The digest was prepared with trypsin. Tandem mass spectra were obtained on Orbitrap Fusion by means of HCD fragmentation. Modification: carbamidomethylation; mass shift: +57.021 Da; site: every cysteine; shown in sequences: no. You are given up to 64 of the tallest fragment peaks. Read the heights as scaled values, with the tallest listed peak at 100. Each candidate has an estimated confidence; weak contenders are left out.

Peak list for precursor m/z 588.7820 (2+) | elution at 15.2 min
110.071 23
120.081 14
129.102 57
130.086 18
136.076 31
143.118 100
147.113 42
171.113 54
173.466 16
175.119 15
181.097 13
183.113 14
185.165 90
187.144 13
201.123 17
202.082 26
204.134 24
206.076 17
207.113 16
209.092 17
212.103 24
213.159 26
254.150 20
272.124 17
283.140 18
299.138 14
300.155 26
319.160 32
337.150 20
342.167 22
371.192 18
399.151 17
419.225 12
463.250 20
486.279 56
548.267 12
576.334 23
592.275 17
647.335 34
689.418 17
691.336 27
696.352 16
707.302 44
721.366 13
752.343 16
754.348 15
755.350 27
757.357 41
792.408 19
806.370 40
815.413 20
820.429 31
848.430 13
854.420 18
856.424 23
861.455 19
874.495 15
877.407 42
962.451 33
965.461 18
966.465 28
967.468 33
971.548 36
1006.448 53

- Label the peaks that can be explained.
  a2: 143.118
y1-H2O: 129.102
b2: 171.113
y9: 1006.448
y6: 707.302
y8: 877.407
y1: 147.113
y7: 806.370
b3: 300.155
y2: 204.134
b4: 371.192
y1-NH3: 130.086
y5: 592.275

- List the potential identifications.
  1. AVEAVDECVGK (confident)

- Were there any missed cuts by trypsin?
  No.

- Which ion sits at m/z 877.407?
  Peak at m/z 877.407, assigned y8: the last 8 residues (AVDECVGK), charge 1+.

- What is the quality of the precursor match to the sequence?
  By calculation the m/z is 588.7819, which means an error of +0.2 ppm.